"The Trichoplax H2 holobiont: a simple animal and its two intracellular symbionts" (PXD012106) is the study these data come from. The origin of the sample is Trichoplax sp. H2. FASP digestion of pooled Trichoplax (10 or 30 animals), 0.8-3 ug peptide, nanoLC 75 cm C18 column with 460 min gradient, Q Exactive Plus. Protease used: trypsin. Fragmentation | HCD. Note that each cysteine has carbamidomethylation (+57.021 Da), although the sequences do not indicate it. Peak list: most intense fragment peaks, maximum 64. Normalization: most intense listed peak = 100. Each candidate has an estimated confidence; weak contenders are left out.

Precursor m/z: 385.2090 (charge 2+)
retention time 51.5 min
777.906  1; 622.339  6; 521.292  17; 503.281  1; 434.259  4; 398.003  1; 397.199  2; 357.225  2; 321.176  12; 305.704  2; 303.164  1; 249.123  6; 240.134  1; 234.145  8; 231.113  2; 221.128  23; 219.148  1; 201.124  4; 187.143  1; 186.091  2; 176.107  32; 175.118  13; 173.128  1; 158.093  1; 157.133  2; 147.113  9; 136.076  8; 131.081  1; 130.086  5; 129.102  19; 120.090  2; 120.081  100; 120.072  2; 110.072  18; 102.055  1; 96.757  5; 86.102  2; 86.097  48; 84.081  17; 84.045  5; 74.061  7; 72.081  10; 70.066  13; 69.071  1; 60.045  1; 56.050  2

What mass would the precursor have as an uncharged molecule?
Using (m/z − 1.00728) × 2, the mass is 768.403 Da.

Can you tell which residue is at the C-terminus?
Lysine, written K.

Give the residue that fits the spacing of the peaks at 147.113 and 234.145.
With a residue mass of 87.032, serine (S) matches the gap of 87.032.

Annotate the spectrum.
  147.113 y1
  234.145 y2
  321.176 y3
  434.259 y4
  521.292 y5
  622.339 y6
  249.123 b2
  129.102 y1-18
  130.086 y1-17
  303.164 y3-18
  503.281 y5-18
  231.113 b2-18
  221.128 a2
  173.128 int(SL-28)
  201.124 int(SL)
  60.045 imm S
  74.061 imm T
  84.081 imm K-17
  86.097 imm L/I
  120.081 imm F

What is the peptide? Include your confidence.
FTSLSSK [99%]

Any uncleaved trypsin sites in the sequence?
No.